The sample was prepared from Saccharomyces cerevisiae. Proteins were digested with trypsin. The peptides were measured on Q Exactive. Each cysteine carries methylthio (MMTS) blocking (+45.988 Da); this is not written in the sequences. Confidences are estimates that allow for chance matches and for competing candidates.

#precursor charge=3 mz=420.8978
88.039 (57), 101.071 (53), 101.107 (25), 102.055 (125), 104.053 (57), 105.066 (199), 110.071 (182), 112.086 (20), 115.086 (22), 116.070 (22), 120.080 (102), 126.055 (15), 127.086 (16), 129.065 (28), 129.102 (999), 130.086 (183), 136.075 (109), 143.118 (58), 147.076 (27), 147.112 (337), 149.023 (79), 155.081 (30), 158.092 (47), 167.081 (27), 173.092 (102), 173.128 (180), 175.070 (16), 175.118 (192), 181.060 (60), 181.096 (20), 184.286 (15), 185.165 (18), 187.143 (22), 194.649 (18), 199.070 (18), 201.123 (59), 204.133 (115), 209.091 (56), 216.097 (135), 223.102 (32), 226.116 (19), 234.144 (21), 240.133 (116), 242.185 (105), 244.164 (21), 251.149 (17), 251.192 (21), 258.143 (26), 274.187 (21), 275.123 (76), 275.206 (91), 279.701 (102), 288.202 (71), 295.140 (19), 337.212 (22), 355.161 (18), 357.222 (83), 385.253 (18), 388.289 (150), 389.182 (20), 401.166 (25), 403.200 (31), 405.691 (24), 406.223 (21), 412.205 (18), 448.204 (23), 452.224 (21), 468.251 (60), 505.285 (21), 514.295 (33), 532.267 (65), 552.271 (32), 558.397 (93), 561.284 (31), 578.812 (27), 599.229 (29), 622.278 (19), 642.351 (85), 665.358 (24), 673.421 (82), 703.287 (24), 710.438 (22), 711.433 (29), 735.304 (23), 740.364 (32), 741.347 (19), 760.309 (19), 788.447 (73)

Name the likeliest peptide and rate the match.
SQEKN[Deamidated]DGLLKK (very high)

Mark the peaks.
  147.11 y1 +K
  275.21 y2 +K
  388.29 y3 +L
  194.65 y3(2+)
  251.19 y4(2+) +L
  558.40 y5 +G
  279.70 y5(2+)
  673.42 y6 +D
  337.21 y6(2+)
  788.45 y7 +N[Deamidated]
  216.10 b2 +SQ
  703.29 b6
  760.31 b7 +G
  129.10 y1-18
  130.09 y1-17
  514.30 y9-18(2+)
  578.81 y10-17(2+)
  199.07 b2-17
  401.17 int. N[Deamidated]DGL
  88.04 immonium D
  101.07 immonium Q
  101.11 immonium K
  102.06 immonium E

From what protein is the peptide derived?
NADPH-dependent aldehyde reductase ARI1 (ARI1, P53111), residues 37 to 47 (shared; other genes: 1).